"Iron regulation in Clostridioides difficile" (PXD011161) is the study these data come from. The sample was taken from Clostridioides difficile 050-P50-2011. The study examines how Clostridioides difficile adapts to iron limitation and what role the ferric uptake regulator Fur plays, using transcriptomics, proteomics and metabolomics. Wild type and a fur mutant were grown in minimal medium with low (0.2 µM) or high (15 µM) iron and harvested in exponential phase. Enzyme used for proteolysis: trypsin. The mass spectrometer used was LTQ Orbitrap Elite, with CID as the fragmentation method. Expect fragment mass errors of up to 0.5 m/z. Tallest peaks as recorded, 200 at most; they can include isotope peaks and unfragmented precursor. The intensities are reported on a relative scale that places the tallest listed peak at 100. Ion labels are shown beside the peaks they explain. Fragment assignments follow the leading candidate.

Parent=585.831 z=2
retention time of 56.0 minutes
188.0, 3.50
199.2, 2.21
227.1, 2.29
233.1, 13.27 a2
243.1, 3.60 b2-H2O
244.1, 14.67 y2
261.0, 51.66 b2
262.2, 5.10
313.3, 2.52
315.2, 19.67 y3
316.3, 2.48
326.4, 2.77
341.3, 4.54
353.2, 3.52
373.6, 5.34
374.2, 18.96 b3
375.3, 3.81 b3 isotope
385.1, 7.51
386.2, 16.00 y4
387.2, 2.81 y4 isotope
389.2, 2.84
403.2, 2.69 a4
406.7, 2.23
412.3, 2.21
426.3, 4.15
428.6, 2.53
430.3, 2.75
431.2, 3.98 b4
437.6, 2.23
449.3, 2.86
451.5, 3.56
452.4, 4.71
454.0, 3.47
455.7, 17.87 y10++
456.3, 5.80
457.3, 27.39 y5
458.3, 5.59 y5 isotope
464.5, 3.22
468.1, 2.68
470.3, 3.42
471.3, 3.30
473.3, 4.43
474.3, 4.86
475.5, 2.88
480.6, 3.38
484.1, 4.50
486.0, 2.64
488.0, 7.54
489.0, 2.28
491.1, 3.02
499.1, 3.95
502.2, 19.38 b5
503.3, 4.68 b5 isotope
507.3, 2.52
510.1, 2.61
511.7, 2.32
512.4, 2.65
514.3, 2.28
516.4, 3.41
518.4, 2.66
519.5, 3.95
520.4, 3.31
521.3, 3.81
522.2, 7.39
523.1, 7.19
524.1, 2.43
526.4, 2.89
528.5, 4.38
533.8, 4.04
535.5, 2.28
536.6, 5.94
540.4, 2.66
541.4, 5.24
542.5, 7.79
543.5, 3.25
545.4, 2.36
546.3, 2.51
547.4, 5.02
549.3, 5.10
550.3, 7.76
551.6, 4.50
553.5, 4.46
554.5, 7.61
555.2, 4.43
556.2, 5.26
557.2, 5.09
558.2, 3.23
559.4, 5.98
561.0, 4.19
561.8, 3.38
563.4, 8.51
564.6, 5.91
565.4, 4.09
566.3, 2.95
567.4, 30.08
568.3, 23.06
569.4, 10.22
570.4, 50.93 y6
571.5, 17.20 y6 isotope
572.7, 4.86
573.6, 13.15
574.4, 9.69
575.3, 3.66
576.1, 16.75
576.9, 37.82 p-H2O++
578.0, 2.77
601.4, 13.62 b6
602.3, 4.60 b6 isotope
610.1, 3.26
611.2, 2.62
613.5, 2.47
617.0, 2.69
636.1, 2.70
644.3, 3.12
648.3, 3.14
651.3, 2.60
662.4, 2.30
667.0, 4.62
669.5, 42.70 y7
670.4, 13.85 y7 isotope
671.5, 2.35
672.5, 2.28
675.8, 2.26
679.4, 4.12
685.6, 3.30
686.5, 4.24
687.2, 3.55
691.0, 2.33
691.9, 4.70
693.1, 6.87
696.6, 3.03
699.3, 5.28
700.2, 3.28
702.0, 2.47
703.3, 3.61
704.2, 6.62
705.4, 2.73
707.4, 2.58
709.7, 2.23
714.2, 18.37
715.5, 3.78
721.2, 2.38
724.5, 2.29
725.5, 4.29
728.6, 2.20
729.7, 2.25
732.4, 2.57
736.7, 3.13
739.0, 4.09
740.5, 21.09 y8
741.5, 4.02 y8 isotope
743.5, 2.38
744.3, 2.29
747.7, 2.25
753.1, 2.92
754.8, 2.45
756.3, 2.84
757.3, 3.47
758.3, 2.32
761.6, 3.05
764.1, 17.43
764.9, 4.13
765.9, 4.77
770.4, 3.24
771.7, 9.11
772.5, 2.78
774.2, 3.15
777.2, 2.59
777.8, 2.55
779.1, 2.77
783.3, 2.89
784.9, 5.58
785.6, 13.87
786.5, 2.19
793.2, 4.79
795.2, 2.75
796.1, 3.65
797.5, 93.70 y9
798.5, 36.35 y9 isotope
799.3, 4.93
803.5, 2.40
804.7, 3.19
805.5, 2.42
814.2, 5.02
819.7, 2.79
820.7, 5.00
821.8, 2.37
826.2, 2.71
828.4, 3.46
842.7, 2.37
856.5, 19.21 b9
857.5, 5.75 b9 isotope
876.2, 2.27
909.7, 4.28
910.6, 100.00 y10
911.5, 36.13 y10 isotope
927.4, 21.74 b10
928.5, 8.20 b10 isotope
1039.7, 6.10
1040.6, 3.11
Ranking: {"MEIGAVIAAAPK": "99%"}
Modifications: none
Formula: C52H91N13O15S
Intensity explained: 51%
Bond coverage: 9 of 11
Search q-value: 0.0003
Residues whose order the peaks leave open: M1-E2, P11-K12